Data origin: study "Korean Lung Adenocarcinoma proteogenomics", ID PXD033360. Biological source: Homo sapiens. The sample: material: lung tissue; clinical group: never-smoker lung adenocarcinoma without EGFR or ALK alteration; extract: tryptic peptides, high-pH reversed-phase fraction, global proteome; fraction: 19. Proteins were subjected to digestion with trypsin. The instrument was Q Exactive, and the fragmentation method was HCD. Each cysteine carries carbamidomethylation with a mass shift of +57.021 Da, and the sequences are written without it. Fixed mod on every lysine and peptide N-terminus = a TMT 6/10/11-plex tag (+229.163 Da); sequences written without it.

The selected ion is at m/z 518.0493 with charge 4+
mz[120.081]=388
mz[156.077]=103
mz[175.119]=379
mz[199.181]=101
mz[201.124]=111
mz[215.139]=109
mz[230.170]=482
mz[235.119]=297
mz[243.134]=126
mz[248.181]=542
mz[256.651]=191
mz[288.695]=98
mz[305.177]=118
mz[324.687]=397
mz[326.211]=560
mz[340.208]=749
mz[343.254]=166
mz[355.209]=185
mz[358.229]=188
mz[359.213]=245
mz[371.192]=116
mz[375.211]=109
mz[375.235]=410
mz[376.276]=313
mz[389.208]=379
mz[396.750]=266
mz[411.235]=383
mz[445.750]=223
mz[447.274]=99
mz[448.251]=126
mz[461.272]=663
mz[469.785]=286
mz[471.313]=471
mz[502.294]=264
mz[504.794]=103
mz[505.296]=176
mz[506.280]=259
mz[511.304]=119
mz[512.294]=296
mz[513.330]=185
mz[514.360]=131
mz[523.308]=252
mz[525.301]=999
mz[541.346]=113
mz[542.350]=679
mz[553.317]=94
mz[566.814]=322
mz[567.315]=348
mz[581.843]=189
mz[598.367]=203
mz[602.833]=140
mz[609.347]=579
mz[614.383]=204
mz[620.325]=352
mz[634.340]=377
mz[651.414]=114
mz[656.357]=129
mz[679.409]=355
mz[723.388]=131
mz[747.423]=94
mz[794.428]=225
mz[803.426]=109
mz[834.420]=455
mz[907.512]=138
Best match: LQAHLEQLLANPHSLR - 0.99
Mods: only the fixed ones
Elemental formula: C89[13C]4H154N27[15N]O25
Calculated monoisotopic mass: 2068.1744 Da
Error: -3.1 ppm
Explained intensity: 52%
Bonds covered: 14 of 15
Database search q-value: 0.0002
Precursor neutral mass: 2068.168 Da
Residues whose order the peaks leave open: S14-L15
Fragment assignments:
y(1): 175.12
SL internal: 201.12
LE-CO internal: 215.14
tag ion: 230.17
PH internal: 235.12
LE internal: 243.13
y(4)++: 256.65
y(5)++: 305.18
b(4)++: 340.21
b(1): 343.25
LEQ internal: 371.19
y(3): 375.24
y(7)-NH3++: 389.21
b(5)++: 396.75
y(8)-NH3++: 445.75
b(6)++: 461.27
b(2): 471.31
y(4): 512.29
a(3): 514.36
b(7)++: 525.30
b(3): 542.35
b(8)++: 581.84
y(5): 609.35
a(4): 651.41
b(4): 679.41
y(6): 723.39
y(7): 794.43
y(8): 907.51